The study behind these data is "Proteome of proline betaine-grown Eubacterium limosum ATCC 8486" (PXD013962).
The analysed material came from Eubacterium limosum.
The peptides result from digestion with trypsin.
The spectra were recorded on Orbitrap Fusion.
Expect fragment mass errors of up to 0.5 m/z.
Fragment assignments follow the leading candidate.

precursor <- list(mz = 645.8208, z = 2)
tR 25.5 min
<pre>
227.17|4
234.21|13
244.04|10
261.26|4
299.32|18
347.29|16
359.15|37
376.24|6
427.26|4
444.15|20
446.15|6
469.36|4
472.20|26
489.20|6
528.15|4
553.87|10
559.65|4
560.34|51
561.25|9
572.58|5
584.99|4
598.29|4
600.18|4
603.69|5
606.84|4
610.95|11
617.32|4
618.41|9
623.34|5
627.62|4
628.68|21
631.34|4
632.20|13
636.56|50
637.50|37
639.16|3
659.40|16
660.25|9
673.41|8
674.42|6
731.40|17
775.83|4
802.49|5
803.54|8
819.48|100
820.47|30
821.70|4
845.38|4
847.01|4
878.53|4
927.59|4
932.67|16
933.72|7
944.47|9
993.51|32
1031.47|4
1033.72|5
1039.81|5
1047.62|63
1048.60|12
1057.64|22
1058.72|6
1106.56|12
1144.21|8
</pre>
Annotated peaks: 234.21 = y2 +SK, 347.29 = y3 +I, 560.34 = y5 +NV, 659.40 = y6 +V, 819.48 = y7 +C(+57.02), 932.67 = y8 +I, 1047.62 = y9 +D, 244.04 = b2 +DQ, 359.15 = b3 +D, 472.20 = b4 +I, 632.20 = b5 +C(+57.02), 731.40 = b6 +V, 845.38 = b7 +N, 944.47 = b8 +V, 1057.64 = b9 +I, 802.49 = y7-NH3, 227.17 = b2-NH3, 444.15 = a4, 636.56 = parent-H2O++, 561.25 = y5 isotope, 660.25 = y6 isotope, 820.47 = y7 isotope, 933.72 = y8 isotope, 1048.60 = y9 isotope, 1058.72 = b9 isotope
Best hit: DQDIC(+57.02)VNVISK (almost certain, 99%)
Mods: carbamidomethylation on C5
Chemical formula: C53H91N15O20S
Calculated mass: 1289.6286 Da
Error: -1.2 ppm
Bonds covered: 8 of 10